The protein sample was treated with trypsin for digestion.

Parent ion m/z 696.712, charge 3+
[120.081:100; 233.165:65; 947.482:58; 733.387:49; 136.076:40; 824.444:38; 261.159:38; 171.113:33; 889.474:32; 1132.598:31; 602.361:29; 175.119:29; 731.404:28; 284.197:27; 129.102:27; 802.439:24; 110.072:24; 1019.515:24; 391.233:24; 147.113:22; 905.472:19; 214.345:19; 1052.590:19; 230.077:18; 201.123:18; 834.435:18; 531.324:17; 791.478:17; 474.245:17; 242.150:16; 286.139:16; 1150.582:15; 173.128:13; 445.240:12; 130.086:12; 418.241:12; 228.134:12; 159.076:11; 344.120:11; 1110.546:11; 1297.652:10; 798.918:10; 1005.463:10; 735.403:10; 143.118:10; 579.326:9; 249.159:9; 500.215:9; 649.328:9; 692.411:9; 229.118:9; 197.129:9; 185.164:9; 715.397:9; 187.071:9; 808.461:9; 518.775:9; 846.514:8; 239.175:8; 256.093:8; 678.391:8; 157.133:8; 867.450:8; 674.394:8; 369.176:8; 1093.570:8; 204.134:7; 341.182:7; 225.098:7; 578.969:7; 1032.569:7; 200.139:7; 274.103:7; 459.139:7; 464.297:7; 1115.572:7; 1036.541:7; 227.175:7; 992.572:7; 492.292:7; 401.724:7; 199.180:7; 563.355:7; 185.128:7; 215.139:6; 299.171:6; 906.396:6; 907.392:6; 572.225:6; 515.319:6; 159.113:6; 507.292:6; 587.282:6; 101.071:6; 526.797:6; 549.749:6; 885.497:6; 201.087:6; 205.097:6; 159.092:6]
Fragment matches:
175.119  y_1 +R
418.241  y_3 +KD
531.324  y_4 +L
602.361  y_5 +A
731.404  y_6 +E
802.439  y_7 +A
401.724  y_7^2
889.474  y_8 +S
445.240  y_8^2
1036.541  y_9 +F
518.775  y_9^2
1093.570  y_10 +G
1150.582  y_11 +G
1297.652  y_12 +F
649.328  y_12^2
798.918  y_15^2 +SIV
867.450  y_16^2 +H
171.113  b_2 +IG
242.150  b_3 +A
492.292  b_5 +IH
579.326  b_6 +S
692.411  b_7 +I
791.478  b_8 +V
1052.590  b_11 +FGG
526.797  b_11^2
1019.515  y_9-NH3
674.394  b_7-H2O
143.118  a_2
464.297  a_5
110.072  immonium H
120.081  immonium F
Peptide: IGAIHSIVFGGFSAEALKDR
Match confidence: very high
Backbone bonds with an ion: 17 of 19
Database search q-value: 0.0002
Neutral mass: 2087.114 Da
Order not fixed by the main ion series: I1-G2, K18-D19